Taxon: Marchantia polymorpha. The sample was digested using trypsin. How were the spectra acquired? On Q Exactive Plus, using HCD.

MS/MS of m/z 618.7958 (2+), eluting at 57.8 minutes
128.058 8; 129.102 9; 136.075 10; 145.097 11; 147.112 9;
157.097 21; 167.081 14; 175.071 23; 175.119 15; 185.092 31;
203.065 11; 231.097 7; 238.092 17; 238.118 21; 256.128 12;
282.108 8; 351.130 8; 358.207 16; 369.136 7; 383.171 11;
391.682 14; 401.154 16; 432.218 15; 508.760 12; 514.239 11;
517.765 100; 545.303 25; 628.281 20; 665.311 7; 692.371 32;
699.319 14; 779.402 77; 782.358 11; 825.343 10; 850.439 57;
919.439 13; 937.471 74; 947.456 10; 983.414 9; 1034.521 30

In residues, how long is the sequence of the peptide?
Its length is 11 residues.

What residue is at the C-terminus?
The residue is arginine (R).

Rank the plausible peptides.
DSPSASFLQER
Estimated confidence: firm
Alternatives: none found

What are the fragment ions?
int(SP-CO) = 157.097; int(SP-H2O) = 167.081; a2 = 175.071; y1 = 175.119; int(SP) = 185.092; b2 = 203.065; int(PSA-H2O) = 238.118; int(PSA) = 256.128; b3-H2O = 282.108; b4-H2O = 369.136; y3 = 432.218; y9-H2O++ = 508.760; y9++ = 517.765; y4 = 545.303; y5 = 692.371; y6 = 779.402; y7 = 850.439; y8 = 937.471; y9 = 1034.521

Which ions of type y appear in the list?
y1, y3, y4, y5, y6, y7, y8 and y9.